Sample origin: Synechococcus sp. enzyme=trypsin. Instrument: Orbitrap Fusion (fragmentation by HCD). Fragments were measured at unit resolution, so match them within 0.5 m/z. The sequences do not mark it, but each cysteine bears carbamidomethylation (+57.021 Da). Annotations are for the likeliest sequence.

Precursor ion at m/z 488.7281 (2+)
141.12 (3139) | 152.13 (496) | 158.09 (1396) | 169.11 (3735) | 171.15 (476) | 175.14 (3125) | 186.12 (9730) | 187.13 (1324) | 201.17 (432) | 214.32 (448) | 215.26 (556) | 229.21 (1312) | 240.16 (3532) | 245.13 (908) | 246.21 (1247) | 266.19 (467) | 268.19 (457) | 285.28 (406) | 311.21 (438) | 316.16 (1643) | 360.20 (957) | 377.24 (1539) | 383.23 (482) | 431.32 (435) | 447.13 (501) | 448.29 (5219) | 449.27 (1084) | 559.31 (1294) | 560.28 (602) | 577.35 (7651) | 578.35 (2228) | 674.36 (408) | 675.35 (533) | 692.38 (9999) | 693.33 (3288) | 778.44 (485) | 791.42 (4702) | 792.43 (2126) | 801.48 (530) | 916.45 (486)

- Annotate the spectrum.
  175.14 = y1 | 246.21 = y2 | 377.24 = y3 | 448.29 = y4 | 577.35 = y5 | 692.38 = y6 | 791.42 = y7 | 186.12 = b2 | 285.28 = b3 | 229.21 = y2-NH3 | 360.20 = y3-NH3 | 431.32 = y4-NH3 | 559.31 = y5-H2O | 674.36 = y6-H2O | 675.35 = y6-NH3 | 169.11 = b2-NH3 | 268.19 = b3-NH3 | 383.23 = b4-NH3 | 158.09 = a2 or y1-NH3 | 449.27 = y4 13C | 578.35 = y5 13C | 693.33 = y6 13C | 792.43 = y7 13C

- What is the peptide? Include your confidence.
  1. ANVDEAMAR	0.99

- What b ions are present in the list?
  b2 and b3.

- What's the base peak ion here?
  Identity of m/z 692.38: y6 - the last 6 residues (DEAMAR), charge 1+.

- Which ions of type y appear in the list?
  y1, y2, y3, y4, y5, y6 and y7.

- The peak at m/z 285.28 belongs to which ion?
  Ion: b3. m/z: 285.28. Corresponds to the first 3 residues (ANV), charge 1+.